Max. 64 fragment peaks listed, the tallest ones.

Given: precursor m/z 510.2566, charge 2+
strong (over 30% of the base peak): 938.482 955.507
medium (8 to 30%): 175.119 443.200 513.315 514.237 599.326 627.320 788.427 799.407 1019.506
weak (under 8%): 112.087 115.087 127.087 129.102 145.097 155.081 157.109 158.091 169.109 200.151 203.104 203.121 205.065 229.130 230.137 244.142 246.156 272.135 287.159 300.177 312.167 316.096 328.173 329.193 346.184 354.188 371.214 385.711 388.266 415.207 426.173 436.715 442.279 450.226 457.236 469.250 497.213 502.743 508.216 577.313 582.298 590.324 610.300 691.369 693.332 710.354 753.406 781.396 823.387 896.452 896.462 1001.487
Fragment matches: 112.09 imm(R-17), 157.11 y1-18, 158.09 y1-17, 175.12 y1, 229.13 y2-17, 246.16 y2, 300.18 a3, 328.17 b3, 329.19 y3-64, 415.21 a4, 426.17 b4-17, 442.28 y4-64, 443.20 b4, 497.21 b5-17, 513.32 y5-64, 514.24 b5, 577.31 y5, 599.33 a6, 610.30 b6-17, 627.32 b6, 710.35 b7-64, 781.40 b8-64, 799.41 y8-64, 1019.51 p
Call: RGNDAIM(ox)AR [confident, 99%]
Mods: oxidation on M7
Chemical formula: C39H70N16O14S
Theoretical neutral mass: 1018.4978 Da
Error: +0.8 ppm
Share of listed intensity explained: 41%
Backbone bonds with an ion: 6 of 8
Species: Mus musculus
Neutral mass: 1018.499 Da
Residues the ladder does not order: R1-N3

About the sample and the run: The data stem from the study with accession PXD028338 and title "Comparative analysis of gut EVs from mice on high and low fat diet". This one is from Mus musculus. The sample: material: small intestine-derived extracellular vesicles; treatment: high-fat diet; extract: ultracentrifugation and sucrose cushion EV pellet. Proteins were subjected to digestion with trypsin. Measurements were performed with Q Exactive HF as the instrument.